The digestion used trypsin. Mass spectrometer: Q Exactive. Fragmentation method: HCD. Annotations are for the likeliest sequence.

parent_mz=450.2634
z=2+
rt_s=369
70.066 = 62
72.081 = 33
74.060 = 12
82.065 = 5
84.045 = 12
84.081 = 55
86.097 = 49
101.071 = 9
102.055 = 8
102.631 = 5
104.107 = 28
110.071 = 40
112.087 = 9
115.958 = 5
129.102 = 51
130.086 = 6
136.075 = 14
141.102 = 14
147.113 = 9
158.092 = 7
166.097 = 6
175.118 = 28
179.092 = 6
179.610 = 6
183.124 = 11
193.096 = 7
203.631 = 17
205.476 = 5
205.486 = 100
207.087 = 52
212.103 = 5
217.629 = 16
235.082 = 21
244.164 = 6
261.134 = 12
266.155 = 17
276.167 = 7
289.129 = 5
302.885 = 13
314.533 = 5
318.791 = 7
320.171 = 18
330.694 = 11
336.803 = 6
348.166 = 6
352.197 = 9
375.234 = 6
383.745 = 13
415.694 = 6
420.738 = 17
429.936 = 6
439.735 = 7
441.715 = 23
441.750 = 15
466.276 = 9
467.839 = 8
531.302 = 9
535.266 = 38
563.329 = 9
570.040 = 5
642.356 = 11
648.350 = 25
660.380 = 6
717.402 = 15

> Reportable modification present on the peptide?
The answer is yes: an acetaldehyde adduct on the N-terminus.

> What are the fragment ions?
immonium P at 70.066, immonium R-NH3 at 112.087, y1-NH3+ at 158.092, y1+ at 175.118, b1+ at 183.124, b4++ at 217.629, b5++ at 266.155, b3-NH3+ at 320.171, y6++ at 330.694, y3-NH3+ at 352.197, parent-NH3++ at 441.750, y4+ at 466.276, b5+ at 531.302, y5+ at 563.329, y6+ at 660.380, y7+ at 717.402

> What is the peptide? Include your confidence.
(+26)-RGPPPPPR
Posterior probability: 0.85
Alternatives: none

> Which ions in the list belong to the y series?
y1, y4, y5, y6 and y7.

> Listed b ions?
b1, b4 and b5.